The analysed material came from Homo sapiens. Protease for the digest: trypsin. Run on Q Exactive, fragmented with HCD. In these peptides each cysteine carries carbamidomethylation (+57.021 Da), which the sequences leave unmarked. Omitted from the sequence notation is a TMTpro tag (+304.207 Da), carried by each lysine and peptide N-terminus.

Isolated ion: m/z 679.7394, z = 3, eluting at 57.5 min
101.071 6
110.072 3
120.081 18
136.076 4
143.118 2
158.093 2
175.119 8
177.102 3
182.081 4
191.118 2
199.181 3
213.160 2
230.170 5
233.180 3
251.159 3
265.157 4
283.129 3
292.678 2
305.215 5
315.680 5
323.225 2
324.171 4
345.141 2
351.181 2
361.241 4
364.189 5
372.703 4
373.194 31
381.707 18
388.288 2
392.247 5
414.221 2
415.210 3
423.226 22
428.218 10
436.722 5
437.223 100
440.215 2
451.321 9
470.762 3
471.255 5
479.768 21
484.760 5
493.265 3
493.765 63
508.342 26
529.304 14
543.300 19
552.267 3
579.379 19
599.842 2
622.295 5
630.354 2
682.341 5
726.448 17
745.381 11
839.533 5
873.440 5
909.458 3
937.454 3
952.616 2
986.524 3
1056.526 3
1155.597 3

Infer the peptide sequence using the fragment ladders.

Taking the precursor at m/z 679.7394 with its charge of 3+, we get a neutral mass of 2036.196 Da.

y-ion ladder, read starting at the C-terminus, from H2O plus a proton (19.018):
y1 451.321: +432.303 = K(+304.21)
y2 508.342: +57.021 = G
y3 579.379: +71.037 = A
y4 726.448: +147.069 = F
y5 839.533: +113.085 = L/I
y6 952.616: +113.083 = L/I
Subtracting the last y ion from MH+: 1084.59 = a gap, not read here

b series, reading in from the N-terminus, initial value a proton (1.007):
b1 392.247: +391.240 = S with the terminal +304.21
b2 529.304: +137.057 = H
b3 630.354: +101.050 = T
b4 745.381: +115.027 = D
b5 873.440: +128.059 = Q
b6 986.524: +113.084 = L/I

Given the precursor mass, the b ion at 986.524 and the y ion at 952.616 break bonds that are 99.07 apart: V

The assignment is SHTDQLVLIFAGK, and calculation gives its mass as 2036.192 Da. The mass differences alone cannot distinguish L from I.

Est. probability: 99%
Fragment annotation: 451.32 -> y1, 508.34 -> y2, 579.38 -> y3, 726.45 -> y4, 839.53 -> y5, 952.62 -> y6, 392.25 -> b1, 529.30 -> b2, 265.16 -> b2++, 630.35 -> b3, 315.68 -> b3++, 745.38 -> b4, 373.19 -> b4++, 873.44 -> b5, 437.22 -> b5++, 986.52 -> b6, 493.77 -> b6++, 543.30 -> b7++, 599.84 -> b8++, 364.19 -> b4-H2O++, 428.22 -> b5-H2O++, 484.76 -> b6-H2O++, 213.16 -> internal LV, 345.14 -> internal TDQ, 101.07 -> Imm-Q, 110.07 -> Imm-H, 120.08 -> Imm-F, 305.22 -> cleaved tag